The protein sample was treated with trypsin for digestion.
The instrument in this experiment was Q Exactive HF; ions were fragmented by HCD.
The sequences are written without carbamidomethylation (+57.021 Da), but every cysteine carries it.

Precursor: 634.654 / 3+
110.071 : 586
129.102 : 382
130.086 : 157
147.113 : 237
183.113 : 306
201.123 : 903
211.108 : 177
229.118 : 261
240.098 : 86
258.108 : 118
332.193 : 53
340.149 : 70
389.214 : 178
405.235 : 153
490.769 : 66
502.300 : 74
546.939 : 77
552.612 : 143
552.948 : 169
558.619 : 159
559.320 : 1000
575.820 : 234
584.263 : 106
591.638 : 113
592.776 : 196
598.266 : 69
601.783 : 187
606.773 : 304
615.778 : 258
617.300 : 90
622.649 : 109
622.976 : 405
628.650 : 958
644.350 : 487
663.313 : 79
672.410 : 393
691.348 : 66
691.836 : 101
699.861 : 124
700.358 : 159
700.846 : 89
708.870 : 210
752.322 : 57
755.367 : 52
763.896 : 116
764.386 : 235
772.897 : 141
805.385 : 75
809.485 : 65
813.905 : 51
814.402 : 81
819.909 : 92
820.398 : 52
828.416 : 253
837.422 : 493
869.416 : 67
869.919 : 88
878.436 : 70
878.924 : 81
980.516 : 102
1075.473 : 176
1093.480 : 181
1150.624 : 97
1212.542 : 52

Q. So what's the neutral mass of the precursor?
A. Applying (m/z − 1.00728) × 3 yields 1900.940 Da.

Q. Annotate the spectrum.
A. 559.320 (y6), 628.650 (p-H2O^3), 201.123 (a2), 110.071 (imm(H)), 837.422 (y16^2), 644.350 (y13^2), 672.410 (y7), 129.102 (y1-H2O), 606.773 (b11-H2O^2), 229.118 (b2), 615.778 (b11^2), 828.416 (y16-H2O^2), 147.113 (y1), 764.386 (y15-NH3^2), 575.820 (y12^2), 708.870 (y14^2), 389.214 (y4), 211.108 (b2-H2O), 1075.473 (b10-H2O), 558.619 (y16^3), 700.358 (y14-NH3^2), 130.086 (y1-NH3), 405.235 (y8^2), 772.897 (y15^2), 699.861 (y14-H2O^2), 258.108 (int EQ), 763.896 (y15-H2O^2), 591.638 (y17^3), 1150.624 (y12), 869.919 (b17-NH3^2), 240.098 (int EQ-H2O), 814.402 (b16^2), 663.313 (b12-H2O^2), 805.385 (b16-H2O^2), 502.300 (y5), 340.149 (b3-H2O), 869.416 (b17-H2O^2), 490.769 (y10^2), 752.322 (b6), 332.193 (y3), 1212.542 (b11-H2O)

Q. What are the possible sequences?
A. EVEQEHGLGNHIGLGGQK (confidence 99%)